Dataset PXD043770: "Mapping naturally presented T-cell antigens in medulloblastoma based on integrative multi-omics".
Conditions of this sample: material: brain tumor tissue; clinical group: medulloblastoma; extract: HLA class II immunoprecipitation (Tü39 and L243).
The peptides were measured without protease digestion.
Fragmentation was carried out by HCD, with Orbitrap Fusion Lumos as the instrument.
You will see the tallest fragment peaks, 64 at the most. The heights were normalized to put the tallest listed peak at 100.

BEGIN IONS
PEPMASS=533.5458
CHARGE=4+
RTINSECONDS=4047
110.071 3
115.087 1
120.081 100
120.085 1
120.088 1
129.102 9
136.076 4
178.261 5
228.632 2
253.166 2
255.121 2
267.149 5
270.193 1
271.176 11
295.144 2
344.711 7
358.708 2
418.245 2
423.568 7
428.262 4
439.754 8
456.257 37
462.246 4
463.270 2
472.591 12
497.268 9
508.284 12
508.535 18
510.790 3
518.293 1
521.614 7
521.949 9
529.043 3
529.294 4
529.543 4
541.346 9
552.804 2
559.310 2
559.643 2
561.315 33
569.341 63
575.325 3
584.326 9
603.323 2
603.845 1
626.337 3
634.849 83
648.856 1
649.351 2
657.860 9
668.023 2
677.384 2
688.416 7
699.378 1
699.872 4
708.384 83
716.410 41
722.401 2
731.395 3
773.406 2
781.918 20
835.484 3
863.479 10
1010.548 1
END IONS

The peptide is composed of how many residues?
Number of residues: 16.

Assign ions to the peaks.
462.246 [y3], 575.325 [y4], 722.401 [y5], 439.754 [y6²⁺], 497.268 [y7²⁺], 561.315 [y8²⁺], 634.849 [y9²⁺], 423.568 [y9³⁺], 708.384 [y10²⁺], 472.591 [y10³⁺], 781.918 [y11²⁺], 521.614 [y11³⁺], 559.310 [y12³⁺], 270.193 [b2], 456.257 [b4], 228.632 [b4²⁺], 569.341 [b5], 716.410 [b6], 358.708 [b6²⁺], 863.479 [b7], 1010.548 [b8], 552.804 [y8-NH3²⁺], 626.337 [y9-NH3²⁺], 699.872 [y10-NH3²⁺], 773.406 [y11-NH3²⁺], 253.166 [b2-NH3], 699.378 [b6-NH3], 428.262 [a4], 541.346 [a5], 688.416 [a6], 835.484 [a7], 529.043 [precursor-H2O⁴⁺], 529.294 [precursor-NH3⁴⁺], 267.149 [internal FF-CO], 295.144 [internal FF], 120.081 [imm(F)], 521.949 [y11³⁺+i], 529.543 [precursor-NH3⁴⁺+i], 559.643 [y12³⁺+i]

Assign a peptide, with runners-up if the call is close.
IRGEIFFFKDRFIWRT
How sure: secure
Alternatives: n/a

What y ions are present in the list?
y3, y4, y5, y6, y7, y8, y9, y10, y11 and y12.